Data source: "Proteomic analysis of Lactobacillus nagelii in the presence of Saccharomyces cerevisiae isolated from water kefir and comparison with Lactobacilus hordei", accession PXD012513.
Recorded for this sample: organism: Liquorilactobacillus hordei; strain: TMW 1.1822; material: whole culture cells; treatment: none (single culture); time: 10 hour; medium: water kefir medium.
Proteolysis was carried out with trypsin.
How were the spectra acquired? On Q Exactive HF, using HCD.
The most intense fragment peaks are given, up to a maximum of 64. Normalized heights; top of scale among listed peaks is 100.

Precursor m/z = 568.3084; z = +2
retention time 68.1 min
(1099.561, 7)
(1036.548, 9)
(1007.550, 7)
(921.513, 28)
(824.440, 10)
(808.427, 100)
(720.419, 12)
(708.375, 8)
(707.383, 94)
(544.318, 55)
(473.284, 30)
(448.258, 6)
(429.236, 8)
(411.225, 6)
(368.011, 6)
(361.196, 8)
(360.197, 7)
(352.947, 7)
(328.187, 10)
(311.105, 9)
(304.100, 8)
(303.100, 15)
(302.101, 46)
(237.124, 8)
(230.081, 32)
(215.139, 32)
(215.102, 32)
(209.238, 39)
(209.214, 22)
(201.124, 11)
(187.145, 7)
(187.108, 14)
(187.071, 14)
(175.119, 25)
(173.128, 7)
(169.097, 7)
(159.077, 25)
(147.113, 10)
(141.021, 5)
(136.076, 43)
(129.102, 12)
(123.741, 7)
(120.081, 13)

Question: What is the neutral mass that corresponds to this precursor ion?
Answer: M = (m/z − 1.00728) × 2 = 1134.602 Da.

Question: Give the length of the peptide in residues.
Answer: Its length is 10 residues.

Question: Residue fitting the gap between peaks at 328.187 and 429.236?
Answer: Here the gap is 101.049, a match for threonine (T) with its residue mass of 101.048.

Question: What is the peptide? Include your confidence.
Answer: VDITYAINAR (99%)

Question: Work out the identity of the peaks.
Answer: 136.076 [imm. Y] | 175.119 [y1] | 187.108 [a2] | 187.145 [internal IT-CO] | 215.102 [b2] | 215.139 [internal IT] | 328.187 [b3] | 360.197 [y3] | 411.225 [b4-H2O] | 429.236 [b4] | 473.284 [y4] | 544.318 [y5] | 707.383 [y6] | 808.427 [y7] | 921.513 [y8] | 1036.548 [y9]

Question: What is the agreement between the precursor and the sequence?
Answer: The calculated m/z is 568.3089, so the error is -0.9 ppm.

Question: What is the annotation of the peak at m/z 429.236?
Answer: It is b4 at m/z 429.236: the first 4 residues (VDIT), charge 1+.